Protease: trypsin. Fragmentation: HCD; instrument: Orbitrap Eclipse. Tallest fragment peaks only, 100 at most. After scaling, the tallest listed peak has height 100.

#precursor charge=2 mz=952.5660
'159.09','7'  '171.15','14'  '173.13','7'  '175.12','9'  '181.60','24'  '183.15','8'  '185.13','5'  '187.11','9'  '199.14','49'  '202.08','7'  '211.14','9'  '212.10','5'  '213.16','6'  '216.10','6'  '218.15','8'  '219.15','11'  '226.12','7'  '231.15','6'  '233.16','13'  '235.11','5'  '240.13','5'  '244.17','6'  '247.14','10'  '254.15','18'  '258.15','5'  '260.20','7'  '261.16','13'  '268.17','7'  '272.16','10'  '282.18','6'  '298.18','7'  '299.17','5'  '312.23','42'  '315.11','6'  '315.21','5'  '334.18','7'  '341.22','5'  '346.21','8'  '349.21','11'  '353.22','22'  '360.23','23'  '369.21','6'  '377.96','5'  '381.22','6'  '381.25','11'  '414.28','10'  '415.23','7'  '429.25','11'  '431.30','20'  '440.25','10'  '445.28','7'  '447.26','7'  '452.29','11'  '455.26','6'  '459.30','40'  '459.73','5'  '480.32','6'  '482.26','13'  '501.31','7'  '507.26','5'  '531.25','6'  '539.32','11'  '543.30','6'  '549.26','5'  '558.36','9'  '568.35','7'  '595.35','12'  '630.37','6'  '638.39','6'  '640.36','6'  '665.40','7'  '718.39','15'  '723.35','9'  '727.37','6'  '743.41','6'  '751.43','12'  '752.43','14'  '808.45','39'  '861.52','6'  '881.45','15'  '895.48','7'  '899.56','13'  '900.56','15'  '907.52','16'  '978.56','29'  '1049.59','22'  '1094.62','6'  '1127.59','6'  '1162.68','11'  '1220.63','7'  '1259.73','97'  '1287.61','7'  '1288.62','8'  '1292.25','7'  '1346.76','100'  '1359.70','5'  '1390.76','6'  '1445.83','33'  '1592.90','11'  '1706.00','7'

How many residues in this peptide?
It contains 19 residues.

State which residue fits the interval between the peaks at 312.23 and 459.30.
The peaks are 147.07 apart, matching phenylalanine (F) with residue mass 147.07.

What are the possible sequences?
- VVLFVSPLAAVGGVITYAK (confidence 99%)

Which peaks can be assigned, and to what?
218.15 y_2 +AK
381.22 y_3 +Y
482.26 y_4 +T
595.35 y_5 +I
751.43 y_7 +GV
808.45 y_8 +G
907.52 y_9 +V
978.56 y_10 +A
1049.59 y_11 +A
1162.68 y_12 +L
1259.73 y_13 +P
630.37 y_13^2
1346.76 y_14 +S
1445.83 y_15 +V
1592.90 y_16 +F
199.14 b_2 +VV
312.23 b_3 +L
459.30 b_4 +F
558.36 b_5 +V
171.15 a_2
431.30 a_4
183.15 internal PL-28
185.13 internal LA
187.11 internal VS
211.14 internal PL
213.16 internal VL
219.15 internal FV-28
233.16 internal LF-28
235.11 internal YA
247.14 internal FV
261.16 internal LF
282.18 internal PLA
298.18 internal SPL
299.17 internal AAVG
334.18 internal FVS
353.22 internal PLAA
360.23 internal VLF
369.21 internal SPLA
447.26 internal LFVS
452.29 internal PLAAV

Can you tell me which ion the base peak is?
m/z 1346.76 is identified as y_14, representing the last 14 residues (SPLAAVGGVITYAK), charge 1+.

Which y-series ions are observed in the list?
y2, y3, y4, y5, y7, y8, y9, y10, y11, y12, y13, y14, y15 and y16.

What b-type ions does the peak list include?
b2, b3, b4 and b5.

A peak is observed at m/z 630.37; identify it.
m/z 630.37 is assigned as y_13^2, that is, the last 13 residues (PLAAVGGVITYAK), charge 2+.